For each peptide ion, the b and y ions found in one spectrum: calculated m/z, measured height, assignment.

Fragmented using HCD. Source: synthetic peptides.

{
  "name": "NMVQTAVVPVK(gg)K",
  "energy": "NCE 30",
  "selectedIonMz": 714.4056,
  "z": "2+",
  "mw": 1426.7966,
  "mz": [147.113, 246.091, 345.159, 389.251, 473.218, 542.330, 574.265, 585.372, 591.864, 645.302, 684.440, 744.371, 783.509, 843.439, 854.546, 955.594, 1083.652, 1182.720],
  "intensity": [50, 520, 480, 120, 50, 30, 70, 1000, 60, 50, 380, 70, 330, 40, 390, 520, 420, 150],
  "assignment": ["y1", "b2", "b3", "y2", "b4", "y9²⁺", "b5", "y4", "y10²⁺", "b6", "y5", "b7", "y6", "b8", "y7", "y8", "y9", "y10"]
}

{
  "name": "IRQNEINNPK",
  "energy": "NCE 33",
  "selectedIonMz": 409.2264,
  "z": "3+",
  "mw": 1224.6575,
  "mz": [147.113, 244.166, 270.192, 358.208, 398.251, 472.251, 512.294, 556.794, 585.336, 641.337],
  "intensity": [210, 1000, 220, 190, 150, 690, 520, 80, 370, 570],
  "assignment": ["y1", "y2", "b2", "y3", "b3", "y4", "b4", "y9²⁺", "y5", "b5"]
}

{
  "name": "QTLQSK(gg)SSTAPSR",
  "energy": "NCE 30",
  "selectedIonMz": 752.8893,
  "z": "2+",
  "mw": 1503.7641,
  "mz": [175.119, 230.114, 262.151, 343.198, 359.204, 430.241, 471.256, 517.765, 531.289, 558.288, 573.791, 581.794, 618.321, 638.336, 688.860, 705.353, 947.490, 1034.522, 1146.575, 1162.581, 1275.665],
  "intensity": [90, 220, 50, 250, 1000, 350, 60, 100, 160, 30, 60, 100, 330, 250, 80, 910, 400, 900, 60, 460, 200],
  "assignment": ["y1", "b2", "y2", "b3", "y3", "y4", "b4", "y9²⁺", "y5", "b5", "b10²⁺", "y10²⁺", "y6", "y11²⁺", "y12²⁺", "y7", "y8", "y9", "b10", "y10", "y11"]
}

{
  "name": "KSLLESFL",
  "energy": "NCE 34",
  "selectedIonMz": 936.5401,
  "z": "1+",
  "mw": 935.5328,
  "mz": [216.134, 279.170, 329.218, 442.302, 571.345, 658.377, 805.445],
  "intensity": [300, 260, 550, 770, 820, 590, 1000],
  "assignment": ["b2", "y2", "b3", "b4", "b5", "b6", "b7"]
}

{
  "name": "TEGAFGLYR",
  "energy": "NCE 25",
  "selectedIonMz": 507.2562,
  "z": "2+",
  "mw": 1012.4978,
  "mz": [175.119, 231.098, 288.119, 328.182, 338.182, 359.156, 451.266, 456.732, 506.225, 508.288, 655.356, 726.393, 783.415, 912.457],
  "intensity": [30, 740, 210, 40, 70, 120, 30, 20, 20, 300, 320, 80, 1000, 40],
  "assignment": ["y1", "b2", "b3", "y5²⁺", "y2", "b4", "y3", "y8²⁺", "b5", "y4", "y5", "y6", "y7", "y8"]
}

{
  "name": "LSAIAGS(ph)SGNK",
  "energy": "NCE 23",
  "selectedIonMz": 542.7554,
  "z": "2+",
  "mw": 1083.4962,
  "mz": [147.113, 201.123, 272.160, 385.245, 407.179, 442.697, 456.282, 629.229, 700.266, 813.350, 884.387, 971.419],
  "intensity": [150, 310, 280, 300, 70, 80, 220, 340, 1000, 310, 540, 290],
  "assignment": ["y1", "b2", "b3", "b4", "y8²⁺", "y9²⁺", "b5", "y6", "y7", "y8", "y9", "y10"]
}

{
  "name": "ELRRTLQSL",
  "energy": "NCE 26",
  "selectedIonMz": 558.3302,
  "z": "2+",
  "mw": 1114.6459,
  "mz": [132.102, 219.134, 328.696, 347.193, 385.238, 437.267, 449.267, 492.783, 493.809, 555.336, 717.425],
  "intensity": [30, 130, 30, 30, 40, 40, 50, 110, 1000, 20, 20],
  "assignment": ["y1", "y2", "b5²⁺", "y3", "b6²⁺", "y7²⁺", "b7²⁺", "b8²⁺", "y8²⁺", "b4", "y6"]
}

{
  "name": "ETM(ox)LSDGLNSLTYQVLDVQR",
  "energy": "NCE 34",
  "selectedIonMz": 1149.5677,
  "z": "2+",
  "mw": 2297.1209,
  "mz": [175.119, 303.178, 378.133, 402.246, 517.273, 630.357, 729.425, 857.484, 1020.547, 1121.595, 1234.679, 1321.711, 1435.754, 1548.838, 1605.859, 1720.886, 1807.918],
  "intensity": [350, 370, 330, 1000, 590, 700, 460, 390, 610, 910, 360, 740, 940, 90, 480, 320, 280],
  "assignment": ["y1", "y2", "b3", "y3", "y4", "y5", "y6", "y7", "y8", "y9", "y10", "y11", "y12", "y13", "y14", "y15", "y16"]
}

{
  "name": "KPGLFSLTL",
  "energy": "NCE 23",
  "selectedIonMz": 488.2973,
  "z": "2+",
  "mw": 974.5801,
  "mz": [132.102, 226.155, 233.150, 346.234, 372.226, 396.261, 422.750, 433.266, 543.329, 580.334, 630.361, 743.445, 844.493],
  "intensity": [750, 30, 820, 20, 30, 90, 250, 10, 70, 30, 110, 1000, 870],
  "assignment": ["y1", "b2", "y2", "y3", "b7²⁺", "b4", "b8²⁺", "y4", "b5", "y5", "b6", "b7", "b8"]
}

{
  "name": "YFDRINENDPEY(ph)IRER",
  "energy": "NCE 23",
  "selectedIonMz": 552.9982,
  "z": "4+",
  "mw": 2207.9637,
  "mz": [311.139, 348.162, 405.201, 469.722, 521.740, 526.743, 579.253, 584.257, 595.276, 633.618, 636.274, 682.641, 695.351, 700.796, 757.817, 814.359],
  "intensity": [90, 70, 30, 20, 550, 20, 130, 100, 60, 1000, 190, 770, 20, 50, 20, 20],
  "assignment": ["b2", "y7³⁺", "b6²⁺", "b7²⁺", "y7²⁺", "b8²⁺", "y8²⁺", "b9²⁺", "y13³⁺", "y14³⁺", "y9²⁺", "y15³⁺", "b5", "y10²⁺", "y11²⁺", "y12²⁺"]
}

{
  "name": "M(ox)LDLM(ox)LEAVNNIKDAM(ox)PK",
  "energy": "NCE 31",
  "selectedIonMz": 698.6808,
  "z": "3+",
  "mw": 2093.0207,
  "mz": [147.113, 244.166, 261.127, 353.184, 376.154, 391.201, 409.726, 462.238, 466.747, 489.238, 523.769, 573.303, 577.265, 608.821, 636.273, 673.343, 705.360, 729.885, 749.357, 759.389, 803.402, 818.444, 859.944, 878.400, 917.458, 932.487, 949.437, 974.000, 1046.530, 1048.505, 1145.598, 1216.635, 1345.678],
  "intensity": [100, 770, 950, 40, 1000, 130, 30, 300, 40, 230, 190, 170, 210, 360, 150, 500, 440, 670, 70, 30, 500, 120, 230, 60, 480, 160, 70, 40, 420, 30, 180, 220, 140],
  "assignment": ["y1", "y2", "b2", "y6²⁺", "b3", "y3", "y7²⁺", "y4", "y8²⁺", "b4", "y9²⁺", "y10²⁺", "y5", "y11²⁺", "b5", "y12²⁺", "y6", "y13²⁺", "b6", "b13²⁺", "y14²⁺", "y7", "y15²⁺", "b7", "y16²⁺", "y8", "b8", "y17²⁺", "y9", "b9", "y10", "y11", "y12"]
}

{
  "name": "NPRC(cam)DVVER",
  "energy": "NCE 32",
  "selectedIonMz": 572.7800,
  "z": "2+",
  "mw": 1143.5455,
  "mz": [175.119, 212.103, 304.162, 368.204, 371.669, 403.230, 421.203, 467.232, 502.298, 515.759, 617.325, 643.262, 742.330, 777.356, 841.398, 970.441],
  "intensity": [1000, 70, 120, 60, 50, 160, 30, 280, 660, 230, 110, 650, 290, 370, 270, 580],
  "assignment": ["y1", "b2", "y2", "b3", "b6²⁺", "y3", "b7²⁺", "y7²⁺", "y4", "y8²⁺", "y5", "b5", "b6", "y6", "b7", "b8"]
}

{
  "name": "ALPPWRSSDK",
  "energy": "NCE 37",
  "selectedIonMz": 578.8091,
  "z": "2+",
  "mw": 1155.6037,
  "mz": [147.113, 185.128, 282.181, 389.696, 436.204, 438.222, 486.749, 543.291, 592.305, 778.384, 875.437, 972.490],
  "intensity": [370, 150, 20, 20, 30, 790, 1000, 30, 30, 180, 970, 480],
  "assignment": ["y1", "b2", "b3", "y6²⁺", "y4", "y7²⁺", "y8²⁺", "y9²⁺", "y5", "y6", "y7", "y8"]
}